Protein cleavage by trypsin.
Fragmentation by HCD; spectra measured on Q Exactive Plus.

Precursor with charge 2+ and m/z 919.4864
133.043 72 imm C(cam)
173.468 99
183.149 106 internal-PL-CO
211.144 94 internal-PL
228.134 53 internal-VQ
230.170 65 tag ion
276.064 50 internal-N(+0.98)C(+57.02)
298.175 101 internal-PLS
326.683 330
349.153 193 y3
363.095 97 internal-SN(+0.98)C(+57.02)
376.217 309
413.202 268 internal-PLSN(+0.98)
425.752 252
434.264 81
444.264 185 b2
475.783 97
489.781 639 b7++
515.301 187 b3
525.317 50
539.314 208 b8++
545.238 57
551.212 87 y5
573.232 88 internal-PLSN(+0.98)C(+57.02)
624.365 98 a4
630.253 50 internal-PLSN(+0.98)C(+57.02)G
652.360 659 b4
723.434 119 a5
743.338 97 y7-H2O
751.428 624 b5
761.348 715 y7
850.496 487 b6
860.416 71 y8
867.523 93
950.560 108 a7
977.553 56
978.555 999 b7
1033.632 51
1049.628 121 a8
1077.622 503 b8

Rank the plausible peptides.
(+229.16)-VDAHVVQVPLSN(+0.98)C(+57.02)GL (prob. 0.95)

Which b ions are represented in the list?
b2, b3, b4, b5, b6, b7 and b8.

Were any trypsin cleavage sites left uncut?
None present.

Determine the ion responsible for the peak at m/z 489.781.
The identity of the m/z 489.781 peak is b7++: the first 7 residues (VDAHVVQ), charge 2+.

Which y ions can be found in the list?
y3, y5, y7 and y8.